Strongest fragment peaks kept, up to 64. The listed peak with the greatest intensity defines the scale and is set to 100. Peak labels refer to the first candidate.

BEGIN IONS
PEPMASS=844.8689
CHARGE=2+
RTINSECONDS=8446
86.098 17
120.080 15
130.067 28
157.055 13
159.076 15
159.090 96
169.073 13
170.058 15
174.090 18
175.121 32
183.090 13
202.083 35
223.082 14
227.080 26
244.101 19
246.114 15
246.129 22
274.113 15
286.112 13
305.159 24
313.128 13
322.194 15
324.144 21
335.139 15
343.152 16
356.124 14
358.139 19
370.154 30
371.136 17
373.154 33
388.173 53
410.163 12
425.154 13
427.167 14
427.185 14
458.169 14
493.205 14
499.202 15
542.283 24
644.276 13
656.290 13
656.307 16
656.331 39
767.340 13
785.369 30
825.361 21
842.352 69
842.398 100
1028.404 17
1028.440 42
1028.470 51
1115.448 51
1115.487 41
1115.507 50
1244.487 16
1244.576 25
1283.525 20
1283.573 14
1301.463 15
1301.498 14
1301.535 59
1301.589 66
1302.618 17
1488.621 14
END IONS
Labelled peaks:
* 120.080 = immonium F
* 159.090 = immonium W
* 174.090 = a2
* 175.121 = y1
* 202.083 = b2
* 244.101 = internal EN
* 305.159 = y2-NH3
* 322.194 = y2
* 335.139 = internal NGY
* 358.139 = internal GENG
* 370.154 = b3-H2O
* 371.136 = b3-NH3
* 373.154 = internal WGE
* 388.173 = b3
* 427.167 = b4-H2O
* 542.283 = y4
* 656.307 = y5
* 767.340 = y6-H2O
* 785.369 = y6
* 825.361 = y7-NH3
* 842.398 = y7
* 1028.470 = y8
* 1115.487 = y9
* 1244.576 = y10
* 1283.525 = y11-H2O
* 1301.535 = y11
Sequences that fit: {"NSWGESWGENGYFR": "90%"}
Modified residues: none
Backbone bonds with an ion: 11 of 13
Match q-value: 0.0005
Protein: Dipeptidyl peptidase 1 (ctsc.S, A0A974DKC5)
Neutral mass: 1687.723 Da
Stretches of unproven order: N1-S2, G11-Y12

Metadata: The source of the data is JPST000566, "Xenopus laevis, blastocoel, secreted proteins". The sample material stems from Xenopus laevis. Proteolytic enzyme: trypsin.